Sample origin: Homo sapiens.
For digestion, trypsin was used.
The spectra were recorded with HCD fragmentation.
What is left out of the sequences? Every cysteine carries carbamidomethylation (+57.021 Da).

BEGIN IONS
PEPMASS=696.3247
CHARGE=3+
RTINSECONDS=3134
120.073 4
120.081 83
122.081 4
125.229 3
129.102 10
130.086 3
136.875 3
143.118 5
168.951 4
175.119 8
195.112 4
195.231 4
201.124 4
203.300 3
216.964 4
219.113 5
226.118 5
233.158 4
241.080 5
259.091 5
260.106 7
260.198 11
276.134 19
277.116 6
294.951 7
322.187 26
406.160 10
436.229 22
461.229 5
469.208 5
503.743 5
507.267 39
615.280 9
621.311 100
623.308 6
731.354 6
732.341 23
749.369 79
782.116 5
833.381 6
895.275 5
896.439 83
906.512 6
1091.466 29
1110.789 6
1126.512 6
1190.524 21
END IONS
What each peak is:
120.081 immonium F
175.119 y1+
219.113 int AF
226.118 b2-H2O+
241.080 int EE-H2O
259.091 int EE
276.134 int FQ
322.187 y2+
406.160 int FEE
436.229 y3+
469.208 b4-H2O+
507.267 y4+
615.280 b5+
621.311 y5+
732.341 y6-NH3+
749.369 y6+
833.381 b7+
896.439 y7+
1091.466 b9+
1190.524 b10+
Sequence: DKNEQAFEEVFQNANFR via the M+1 peak
Match confidence: probable, 90%
Elemental formula: C91H132N26O31
Monoisotopic mass: 2084.9552 Da
Intensity explained: 81%
Protein's organism: Homo sapiens